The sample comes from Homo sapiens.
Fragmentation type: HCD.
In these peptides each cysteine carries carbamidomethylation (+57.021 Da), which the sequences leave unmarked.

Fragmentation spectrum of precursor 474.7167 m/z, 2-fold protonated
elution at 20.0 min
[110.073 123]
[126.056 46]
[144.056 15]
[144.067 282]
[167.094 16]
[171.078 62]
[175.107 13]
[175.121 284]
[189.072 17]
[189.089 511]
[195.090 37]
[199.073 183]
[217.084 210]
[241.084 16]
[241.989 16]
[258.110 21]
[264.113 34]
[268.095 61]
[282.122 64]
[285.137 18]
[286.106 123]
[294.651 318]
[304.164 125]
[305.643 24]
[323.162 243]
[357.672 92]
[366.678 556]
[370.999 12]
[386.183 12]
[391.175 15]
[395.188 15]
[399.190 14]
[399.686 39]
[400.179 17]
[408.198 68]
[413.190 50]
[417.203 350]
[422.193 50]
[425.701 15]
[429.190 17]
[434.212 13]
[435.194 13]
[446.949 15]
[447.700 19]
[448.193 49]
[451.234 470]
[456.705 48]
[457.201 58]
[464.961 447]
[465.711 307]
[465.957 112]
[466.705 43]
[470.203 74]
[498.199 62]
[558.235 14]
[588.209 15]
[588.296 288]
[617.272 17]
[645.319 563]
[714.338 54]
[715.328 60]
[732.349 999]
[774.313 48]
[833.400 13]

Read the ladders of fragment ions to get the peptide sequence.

For precursor m/z 474.7167 and charge 2+: neutral mass 947.419 Da.

For the y series, read from the C-terminus and start from water plus a proton (19.018):
y1 175.121: +156.103 = R
y2 304.164: +129.043 = a gap consistent with E
y3 451.234: +147.070 = F
y4 588.296: +137.062 = H
y5 645.319: +57.023 = G
y6 732.349: +87.030 = S
y7 833.400: +101.051 = T
Mass difference, last y ion to MH+: 115.03 = D

Take a proton (1.007) as the start and read the b series from the N-terminus:
b2 217.084: +216.077 = a gap, perhaps D + T, or E + S
b 498.199: +281.115 = a gap, left open
b 774.313: +276.114 = a gap, perhaps E + F
The whole peptide (MH+ - H2O) lies 156.10 above the last b ion, matching R

What the steps support is DTSGHF[gap 129.043]R; they leave the rest open.

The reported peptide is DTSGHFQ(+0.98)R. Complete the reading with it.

Q(+0.98) weighs 129.043, for the gap of 129.043.
Peptide mass: 947.410 Da (calculated).

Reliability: 99%
Annotation: y1 at 175.121; y2 at 304.164; y3 at 451.234; y4 at 588.296; y4(2+) at 294.651; y5 at 645.319; y5(2+) at 323.162; y6 at 732.349; y6(2+) at 366.678; y7 at 833.400; y7(2+) at 417.203; b2 at 217.084; b5 at 498.199; b7 at 774.313; y3-NH3 at 434.212; y6-H2O at 714.338; y6-NH3 at 715.328; y6-H2O(2+) at 357.672; y7-H2O(2+) at 408.198; b2-H2O at 199.073; b3-H2O at 286.106; a2 at 189.089; a5 at 470.203; precursor-H2O(2+) at 465.711; GH-CO internal at 167.094; GH internal at 195.090; SGH-H2O internal at 264.113; SGH internal at 282.122; HF internal at 285.137; SGHF internal at 429.190; Imm-H at 110.073